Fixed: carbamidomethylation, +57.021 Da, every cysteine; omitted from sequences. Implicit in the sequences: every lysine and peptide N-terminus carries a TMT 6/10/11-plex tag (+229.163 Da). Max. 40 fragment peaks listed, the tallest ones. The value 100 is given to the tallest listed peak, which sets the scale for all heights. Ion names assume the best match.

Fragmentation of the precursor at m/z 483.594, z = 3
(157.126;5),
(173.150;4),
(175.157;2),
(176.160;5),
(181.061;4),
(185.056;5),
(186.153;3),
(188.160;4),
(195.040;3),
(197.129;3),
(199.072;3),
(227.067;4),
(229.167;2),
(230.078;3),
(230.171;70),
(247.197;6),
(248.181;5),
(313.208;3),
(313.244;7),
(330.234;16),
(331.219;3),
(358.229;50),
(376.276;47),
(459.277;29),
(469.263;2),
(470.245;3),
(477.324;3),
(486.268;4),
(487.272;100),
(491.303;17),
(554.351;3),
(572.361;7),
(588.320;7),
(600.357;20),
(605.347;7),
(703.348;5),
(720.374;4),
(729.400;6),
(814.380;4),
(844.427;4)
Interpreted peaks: y1 (376.276), y2 (491.303), y3 (605.347), y4 (720.374), b1 (358.229), b2 (487.272), b3 (600.357), b4 (729.400), b5 (844.427), y3-NH3 (588.320), y4-NH3 (703.348), b2-H2O (469.263), b2-NH3 (470.245), a1 (330.234), a2 (459.277), a3 (572.361), int(DN) (230.078), whole tag (230.171)
Peptide call: QELEDNDK (confident, 99%)
Modified residues: only the fixed ones | Formula: C55[13C]8H103N13[15N]2O23 | Calculated mass: 1447.7560 Da | Share of listed intensity explained: 82% | Bonds covered: 7 of 7 | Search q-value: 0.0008 | Species: Mus musculus | Observed mass: 1447.760 Da | Order taken from the database: none

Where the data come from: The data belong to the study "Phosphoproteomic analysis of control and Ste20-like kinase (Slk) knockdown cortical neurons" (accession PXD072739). This sample is of Mus musculus origin. The sample: material: cultured cortical neurons; time: 14-15 days in vitro; medium: Basal Medium Eagle with B-27, FBS, glucose, L-glutamine; extract: phosphopeptide enrichment; mixed conditions: control vector (channels 126-128C) and Slk knockdown shRNA (channels 129N-131). Protease used: trypsin. Fragment spectra were generated by HCD and measured on Q Exactive.